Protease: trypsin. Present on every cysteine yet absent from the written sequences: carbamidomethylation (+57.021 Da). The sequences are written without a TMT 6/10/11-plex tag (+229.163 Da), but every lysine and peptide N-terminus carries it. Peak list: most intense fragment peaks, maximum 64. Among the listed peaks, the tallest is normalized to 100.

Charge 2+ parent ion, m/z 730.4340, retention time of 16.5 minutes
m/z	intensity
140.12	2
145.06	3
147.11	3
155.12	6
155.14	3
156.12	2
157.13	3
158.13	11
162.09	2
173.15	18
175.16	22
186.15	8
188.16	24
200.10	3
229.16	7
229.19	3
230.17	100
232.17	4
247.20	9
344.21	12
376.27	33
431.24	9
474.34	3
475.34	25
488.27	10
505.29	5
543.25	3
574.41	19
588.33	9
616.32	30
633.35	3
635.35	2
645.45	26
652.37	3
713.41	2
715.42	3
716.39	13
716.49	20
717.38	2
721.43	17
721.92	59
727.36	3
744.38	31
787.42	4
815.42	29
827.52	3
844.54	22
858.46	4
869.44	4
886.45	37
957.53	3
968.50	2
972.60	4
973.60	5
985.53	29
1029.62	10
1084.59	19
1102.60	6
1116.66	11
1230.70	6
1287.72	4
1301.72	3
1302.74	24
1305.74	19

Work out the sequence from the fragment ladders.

Precursor m/z = 730.4340, charge = 2+, neutral mass = 1458.853 Da.

y-ion series, C-terminus onward, starting at 19.018 (water plus a proton):
y1 376.27: +357.25 = K(+229.16)
y2 475.34: +99.07 = V
y3 574.41: +99.07 = V
y4 645.45: +71.04 = A
y5 716.49: +71.04 = A
y6 844.54: +128.05 = Q
y7 972.60: +128.06 = Q
y8 1029.62: +57.02 = G
y9 1116.66: +87.04 = S
Remaining mass between the last y ion and MH+: 343.20 = N with the terminal +229.16

b series, read from the N-terminus, starting from a proton (1.007):
b1 344.21: +343.20 = N with the terminal +229.16
b2 431.24: +87.03 = S
b3 488.27: +57.03 = G
b4 616.32: +128.05 = Q
b5 744.38: +128.06 = Q
b6 815.42: +71.04 = A
b7 886.45: +71.03 = A
b8 985.53: +99.08 = V
b9 1084.59: +99.06 = V
From the final b ion to the full peptide (MH+, water subtracted): 357.26 = K(+229.16)

The spectrum matches NSGQQAAVVK, whose calculated mass is 1458.856 Da.

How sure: 99%
Matched peaks:
  230.17 cleaved tag
  721.92 parent-17(2+)
  886.45 b7
  376.27 y1
  744.38 b5
  616.32 b4
  985.53 b8
  815.42 b6
  645.45 y4
  475.34 y2
  844.54 y6
  716.49 y5
  574.41 y3
  1084.59 b9
  721.43 parent-18(2+)
  716.39 a5
  344.21 b1
  1116.66 y9
  488.27 b3
  1029.62 y8
  588.33 a4
  431.24 b2
  973.60 y7 iso1
  787.42 a6
  858.46 a7
  972.60 y7
  869.44 b7-17
  827.52 y6-17
  957.53 a8
  727.36 b5-17
  200.10 internal QA
  145.06 internal SG
  968.50 b8-17